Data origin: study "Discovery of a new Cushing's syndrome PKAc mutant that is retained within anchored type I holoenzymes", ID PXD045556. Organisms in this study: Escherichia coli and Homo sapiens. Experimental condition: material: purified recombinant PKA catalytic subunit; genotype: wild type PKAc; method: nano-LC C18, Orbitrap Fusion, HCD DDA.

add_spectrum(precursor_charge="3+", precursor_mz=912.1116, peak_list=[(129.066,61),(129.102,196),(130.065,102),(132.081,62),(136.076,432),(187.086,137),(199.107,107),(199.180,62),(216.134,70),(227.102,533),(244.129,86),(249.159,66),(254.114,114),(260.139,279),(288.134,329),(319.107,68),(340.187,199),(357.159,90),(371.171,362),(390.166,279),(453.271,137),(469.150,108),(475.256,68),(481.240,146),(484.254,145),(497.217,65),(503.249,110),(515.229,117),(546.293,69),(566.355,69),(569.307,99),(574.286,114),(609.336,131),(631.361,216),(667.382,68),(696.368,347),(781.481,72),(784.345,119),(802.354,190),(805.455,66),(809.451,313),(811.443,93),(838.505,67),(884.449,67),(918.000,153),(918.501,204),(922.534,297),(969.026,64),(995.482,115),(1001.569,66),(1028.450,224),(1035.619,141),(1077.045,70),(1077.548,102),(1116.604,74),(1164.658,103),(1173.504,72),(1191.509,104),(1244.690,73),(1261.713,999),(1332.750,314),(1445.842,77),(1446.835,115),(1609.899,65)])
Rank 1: TWT[Phospho]LC[Carbamidomethyl]GTPEYLAPEIILSKGYNK
ID confidence: 80%
Not ruled out: T[Phospho]WTLC[Carbamidomethyl]GTPEYLAPEIILSKGYNK (10%); TWTLC[Carbamidomethyl]GT[Phospho]PEYLAPEIILSKGYNK (5%)
Matched peaks for the first candidate:
481.240	y4
609.336	y5 +K
696.368	y6 +S
809.451	y7 +L
922.534	y8 +I
1035.619	y9 +I
1164.658	y10 +E
1261.713	y11 +P
631.361	y11++
1332.750	y12 +A
1445.842	y13 +L
918.000	y16++ +PEY
1077.045	y19++ +C[Carbamidomethyl]GT
288.134	b2 +TW
469.150	b3 +T[Phospho]
129.102	y1-H2O
244.129	y2-NH3
1244.690	y11-NH3
371.171	b3-H3PO4
484.254	b4-H3PO4
802.354	b7-H3PO4
1028.450	b9-H3PO4
1191.509	b10-H3PO4
260.139	a2
199.107	int(TP)
216.134	int(SK)
227.102	int(PE)
319.107	int(C[Carbamidomethyl]GT)
340.187	int(PEI)
390.166	int(PEY)
453.271	int(PEII)
503.249	int(PEYL)
566.355	int(PEIIL)
574.286	int(PEYLA)
136.076	Y immonium
918.501	y16++ M+1
1077.548	y19++ M+1
1446.835	y13 M+1